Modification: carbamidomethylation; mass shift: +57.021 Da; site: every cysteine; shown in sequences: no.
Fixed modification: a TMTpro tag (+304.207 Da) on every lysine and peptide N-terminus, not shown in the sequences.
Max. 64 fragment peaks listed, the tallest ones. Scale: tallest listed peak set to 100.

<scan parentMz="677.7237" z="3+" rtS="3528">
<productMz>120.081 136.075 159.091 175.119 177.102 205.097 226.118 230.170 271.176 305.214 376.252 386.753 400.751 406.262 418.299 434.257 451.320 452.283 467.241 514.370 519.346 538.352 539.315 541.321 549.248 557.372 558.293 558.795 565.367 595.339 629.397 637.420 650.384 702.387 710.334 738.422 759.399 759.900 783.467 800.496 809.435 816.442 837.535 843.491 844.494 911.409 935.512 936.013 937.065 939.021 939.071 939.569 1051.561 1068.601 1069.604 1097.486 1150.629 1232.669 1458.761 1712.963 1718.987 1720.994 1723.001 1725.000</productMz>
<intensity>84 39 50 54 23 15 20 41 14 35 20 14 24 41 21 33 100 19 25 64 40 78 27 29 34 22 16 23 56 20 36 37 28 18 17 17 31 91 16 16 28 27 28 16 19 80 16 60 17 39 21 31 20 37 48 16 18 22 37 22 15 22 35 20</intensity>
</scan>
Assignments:
* 514.370 = y4
* 175.119 = y1
* 1069.604 = y9+i
* 136.075 = imm Y
* 1068.601 = y9
* 629.397 = y5
* 305.214 = tag ion
* 759.399 = b10^2
* 400.751 = b4^2
* 557.372 = b2-17
* 843.491 = y7
* 800.496 = b4
* 783.467 = b4-17
* 271.176 = y2-17
Suggested sequence: RLPEYPQVDDLLLR
Confidence in the match: 0.90
Calculated monoisotopic mass: 2030.1485 Da
Precursor error: +0.4 ppm
Source protein: Translation initiation factor eIF2B subunit delta (EIF2B4, Q9UI10)
Position in protein: 143-156
Protein's organism: Homo sapiens

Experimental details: The sample is from Homo sapiens. Conditions of this sample: strain: SK-N-BE(2)C; material: cells; medium: DMEM with 10% fetal bovine serum; mixed conditions: Regorafenib vs DMSO vehicle, DHODH shRNA knockdown vs LacZ control; fraction: fraction 7. Proteins were cut into peptides with trypsin. Fragmentation was carried out by HCD, with Orbitrap Fusion Lumos as the instrument.